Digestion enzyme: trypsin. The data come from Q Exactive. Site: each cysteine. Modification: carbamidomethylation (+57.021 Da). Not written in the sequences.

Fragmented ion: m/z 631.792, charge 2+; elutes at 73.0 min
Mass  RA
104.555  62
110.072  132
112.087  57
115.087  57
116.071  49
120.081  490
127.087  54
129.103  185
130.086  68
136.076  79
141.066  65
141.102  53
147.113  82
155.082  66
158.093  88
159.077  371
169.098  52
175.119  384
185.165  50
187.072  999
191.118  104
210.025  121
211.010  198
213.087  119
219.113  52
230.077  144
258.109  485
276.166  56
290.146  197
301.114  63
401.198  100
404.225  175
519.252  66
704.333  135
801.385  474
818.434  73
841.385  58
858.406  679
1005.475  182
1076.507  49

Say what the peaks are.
{"112.087": "imm. R-NH3", "120.081": "imm. F", "127.087": "GP-CO internal", "141.102": "PA-CO internal", "155.082": "GP internal", "158.093": "y1-NH3", "159.077": "a2", "169.098": "PA internal", "175.119": "y1", "187.072": "b2", "191.118": "AF-CO internal", "219.113": "AF internal", "230.077": "ND internal", "258.109": "b3", "276.166": "y2", "301.114": "AND internal", "401.198": "y7²⁺", "404.225": "y3", "519.252": "y4", "704.333": "y6", "801.385": "y7", "841.385": "y8-NH3", "858.406": "y8", "1005.475": "y9", "1076.507": "y10"}

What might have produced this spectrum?
DAAFGPANDQTR (99%)

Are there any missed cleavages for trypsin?
Count: 0.